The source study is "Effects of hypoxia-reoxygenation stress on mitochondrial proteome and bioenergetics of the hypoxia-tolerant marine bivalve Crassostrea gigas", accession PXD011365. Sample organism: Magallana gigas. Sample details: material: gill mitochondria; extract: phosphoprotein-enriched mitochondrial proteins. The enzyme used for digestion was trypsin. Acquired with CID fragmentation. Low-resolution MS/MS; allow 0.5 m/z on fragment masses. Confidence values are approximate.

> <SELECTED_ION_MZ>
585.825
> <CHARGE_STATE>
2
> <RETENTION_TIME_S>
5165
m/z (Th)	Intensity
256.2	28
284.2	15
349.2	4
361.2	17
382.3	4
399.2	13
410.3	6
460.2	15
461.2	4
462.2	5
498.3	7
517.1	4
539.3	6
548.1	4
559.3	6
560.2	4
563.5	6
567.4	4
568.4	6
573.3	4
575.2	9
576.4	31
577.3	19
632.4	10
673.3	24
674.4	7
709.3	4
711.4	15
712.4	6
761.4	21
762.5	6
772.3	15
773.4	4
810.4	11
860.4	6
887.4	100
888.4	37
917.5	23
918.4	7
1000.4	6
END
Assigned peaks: 361.2: y3 | 460.2: y4 | 559.3: y5 | 673.3: y6 | 772.3: y7 | 887.4: y8 | 1000.4: y9 | 284.2: b2 | 399.2: b3 | 498.3: b4 | 711.4: b6 | 810.4: b7 | 256.2: a2 | 576.4: parent-18^2 | 461.2: y4 iso1 | 674.4: y6 iso1 | 712.4: b6 iso1 | 773.4: y7 iso1 | 888.4: y8 iso1
ID: [+57.0215]-ILDVNVVGER
Reliability: fairly confident
Other possibilities: nothing close
Modifications: carbamidomethylation on the N-terminus
Monoisotopic mass: 1169.6404 Da
Intensity explained: 69%
Cleavages seen: 7 of 9
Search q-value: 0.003
Precursor neutral mass: 1169.635 Da
Order taken from the database: G8-R10